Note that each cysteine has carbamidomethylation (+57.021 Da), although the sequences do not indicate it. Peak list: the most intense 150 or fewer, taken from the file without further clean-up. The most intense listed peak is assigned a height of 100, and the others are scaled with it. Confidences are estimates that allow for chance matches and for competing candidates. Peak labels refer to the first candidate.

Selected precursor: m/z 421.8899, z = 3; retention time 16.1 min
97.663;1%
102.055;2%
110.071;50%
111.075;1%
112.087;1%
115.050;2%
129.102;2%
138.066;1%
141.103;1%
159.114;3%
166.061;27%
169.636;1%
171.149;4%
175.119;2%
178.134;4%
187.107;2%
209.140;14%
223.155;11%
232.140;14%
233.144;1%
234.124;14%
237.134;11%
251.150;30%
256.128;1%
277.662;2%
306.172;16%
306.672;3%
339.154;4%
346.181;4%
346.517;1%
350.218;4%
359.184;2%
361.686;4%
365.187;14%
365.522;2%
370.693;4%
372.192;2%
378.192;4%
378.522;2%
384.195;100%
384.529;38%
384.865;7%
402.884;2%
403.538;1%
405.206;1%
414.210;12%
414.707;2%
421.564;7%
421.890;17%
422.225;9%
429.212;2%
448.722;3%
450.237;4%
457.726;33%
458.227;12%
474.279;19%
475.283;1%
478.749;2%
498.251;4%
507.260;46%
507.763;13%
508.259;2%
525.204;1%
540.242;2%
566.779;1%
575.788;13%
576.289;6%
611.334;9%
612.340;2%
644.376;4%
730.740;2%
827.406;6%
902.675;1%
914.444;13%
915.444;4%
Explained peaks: 175.119: y1 +R; 232.140: y2 +G; 474.279: y3 +K(+114.04); 611.334: y4 +H; 306.172: y4^2; 370.693: y5^2 +E; 827.406: y6 +S; 414.210: y6^2; 914.444: y7 +S; 457.726: y7^2; 507.260: y8^2 +V; 575.788: y9^2 +H; 384.195: y9^3; 251.150: b2 +IH; 350.218: b3 +V; 361.686: y5-18^2; 405.206: y6-18^2; 448.722: y7-18^2; 498.251: y8-18^2; 566.779: y9-18^2; 223.155: a2; 421.890: p^3; 159.114: int(VS-28); 187.107: int(VS); 209.140: int(HV-28); 237.134: int(HV); 102.055: E immonium; 110.071: H immonium; 112.087: R-17 immonium; 111.075: H immonium M+1; 233.144: y2 M+1; 306.672: y4^2 M+1; 384.529: y9^3 M+1; 384.865: y9^3 M+2; 422.225: p^3 M+1; 458.227: y7^2 M+1; 475.283: y3 M+1; 507.763: y8^2 M+1; 508.259: y8^2 M+2; 576.289: y9^2 M+1; 612.340: y4 M+1; 915.444: y7 M+1
Interpretation: IHVSSEHK(+114.04)GR
Assignment confidence: confident, 99%
Lower-ranked matches: none found
Mods: a diglycine remnant of ubiquitin on K8; Mass error: -0.1 ppm; Matched intensity: 81%; Cleavages seen: 9 of 9; Order taken from the database: none

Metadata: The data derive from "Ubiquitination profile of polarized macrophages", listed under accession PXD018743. The sample under study is from Mus musculus. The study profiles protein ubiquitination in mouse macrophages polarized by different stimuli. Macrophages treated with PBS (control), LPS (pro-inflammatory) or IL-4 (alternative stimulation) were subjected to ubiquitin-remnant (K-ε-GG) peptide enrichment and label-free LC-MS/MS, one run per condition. Urea lysis, DTT reduction, iodoacetamide alkylation, trypsin digestion, C18 desalting, K-ε-GG antibody enrichment (PTMScan); nanoLC on 30 cm C18 column, Q Exactive Plus data-dependent top 10, positive mode. Sample conditions: material: macrophages; treatment: vehicle (PBS); extract: K-ε-GG ubiquitin remnant peptide enrichment. The peptides result from digestion with trypsin. Dissociation method: HCD.